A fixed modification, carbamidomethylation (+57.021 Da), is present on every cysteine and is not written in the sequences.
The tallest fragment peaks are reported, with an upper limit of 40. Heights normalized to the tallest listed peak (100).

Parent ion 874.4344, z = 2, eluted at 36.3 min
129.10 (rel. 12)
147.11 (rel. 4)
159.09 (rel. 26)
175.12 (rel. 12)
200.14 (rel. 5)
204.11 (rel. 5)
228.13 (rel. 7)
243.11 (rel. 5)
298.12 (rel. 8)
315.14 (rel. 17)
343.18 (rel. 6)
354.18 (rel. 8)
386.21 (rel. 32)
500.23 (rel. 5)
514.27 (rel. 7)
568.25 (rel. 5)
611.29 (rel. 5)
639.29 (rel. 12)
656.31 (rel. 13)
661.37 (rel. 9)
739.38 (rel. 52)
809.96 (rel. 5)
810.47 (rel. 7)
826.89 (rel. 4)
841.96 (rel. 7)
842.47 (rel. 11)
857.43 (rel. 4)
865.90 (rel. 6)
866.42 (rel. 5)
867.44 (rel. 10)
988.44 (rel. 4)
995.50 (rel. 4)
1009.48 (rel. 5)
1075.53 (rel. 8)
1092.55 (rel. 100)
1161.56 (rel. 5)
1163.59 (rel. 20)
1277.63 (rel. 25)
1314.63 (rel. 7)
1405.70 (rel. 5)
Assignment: GVWQNAPQQPQQPNR
Estimated confidence: 99%
Alternatives: nothing close
Elemental formula: C75H114N26O23 | Theoretical neutral mass: 1746.8550 Da | Intensity explained: 78% | Bonds covered: 10 of 14 | Order not shown by the fragments: G1-W3, P10-Q11, P13-N14
Peaks accounted for:
129.10	a2
159.09	imm. W
175.12	y1
243.11	int QN
315.14	int WQ
343.18	b3
354.18	int PQQ
386.21	y3
500.23	int WQNA
514.27	y4
568.25	b5-NH3
639.29	b6-NH3
656.31	b6
739.38	y6
867.44	y7
995.50	y8
1009.48	b9
1075.53	y9-NH3
1092.55	y9
1163.59	y10
1277.63	y11
1405.70	y12

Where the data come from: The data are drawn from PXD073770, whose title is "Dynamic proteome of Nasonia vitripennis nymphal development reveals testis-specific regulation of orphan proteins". Material from Nasonia vitripennis was analysed. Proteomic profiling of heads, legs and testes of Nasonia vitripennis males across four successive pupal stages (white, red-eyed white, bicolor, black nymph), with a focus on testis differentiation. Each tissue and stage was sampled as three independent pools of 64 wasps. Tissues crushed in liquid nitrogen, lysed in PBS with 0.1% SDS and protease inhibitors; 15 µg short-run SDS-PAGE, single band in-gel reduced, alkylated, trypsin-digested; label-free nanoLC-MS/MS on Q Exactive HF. The digesting enzyme was trypsin. Instrument = Q Exactive HF.